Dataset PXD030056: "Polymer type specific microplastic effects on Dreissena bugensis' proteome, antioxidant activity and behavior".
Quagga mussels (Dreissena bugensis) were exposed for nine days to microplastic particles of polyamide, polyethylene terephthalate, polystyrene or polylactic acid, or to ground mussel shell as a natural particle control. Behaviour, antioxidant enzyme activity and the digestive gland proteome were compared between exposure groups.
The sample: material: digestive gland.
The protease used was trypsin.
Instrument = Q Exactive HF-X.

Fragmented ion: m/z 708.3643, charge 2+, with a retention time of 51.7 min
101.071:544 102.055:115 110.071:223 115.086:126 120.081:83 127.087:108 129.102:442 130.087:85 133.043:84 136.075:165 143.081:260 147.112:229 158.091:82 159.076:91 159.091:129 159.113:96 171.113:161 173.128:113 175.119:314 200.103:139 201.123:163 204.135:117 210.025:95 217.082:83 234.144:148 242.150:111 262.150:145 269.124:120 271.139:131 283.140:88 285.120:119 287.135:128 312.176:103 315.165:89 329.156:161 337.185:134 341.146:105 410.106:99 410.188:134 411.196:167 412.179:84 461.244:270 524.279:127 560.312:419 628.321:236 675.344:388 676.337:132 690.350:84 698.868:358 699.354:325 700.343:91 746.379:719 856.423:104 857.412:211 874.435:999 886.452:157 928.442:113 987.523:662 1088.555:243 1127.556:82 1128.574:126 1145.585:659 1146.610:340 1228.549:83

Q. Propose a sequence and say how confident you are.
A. AAQGTIQADVAQSR - almost certain, 99%

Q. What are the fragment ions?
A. 101.07 is Q immonium, 115.09 is a_2, 143.08 is b_2, 158.09 is y_1-NH3, 159.08 is int GT, 171.11 is int VA, 175.12 is y_1, 200.10 is int AQ, 242.15 is int IQ, 262.15 is y_2, 269.12 is int QGT-H2O, 271.14 is b_3, 287.14 is int QGT, 411.20 is b_5-H2O, 412.18 is b_5-NH3, 461.24 is y_4, 524.28 is b_6-H2O, 560.31 is y_5, 628.32 is y_12-H2O++, 675.34 is y_6, 699.35 is prec-H2O++, 746.38 is y_7, 856.42 is b_9, 857.41 is y_8-NH3, 874.44 is y_8, 987.52 is y_9, 1088.56 is y_10, 1128.57 is y_11-NH3, 1145.59 is y_11

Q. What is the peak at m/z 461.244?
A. The peak at m/z 461.244 is y_4: the last 4 residues (AQSR), charge 1+.

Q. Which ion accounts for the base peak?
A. m/z 874.435 is labelled y_8, which refers to the last 8 residues (QADVAQSR), charge 1+.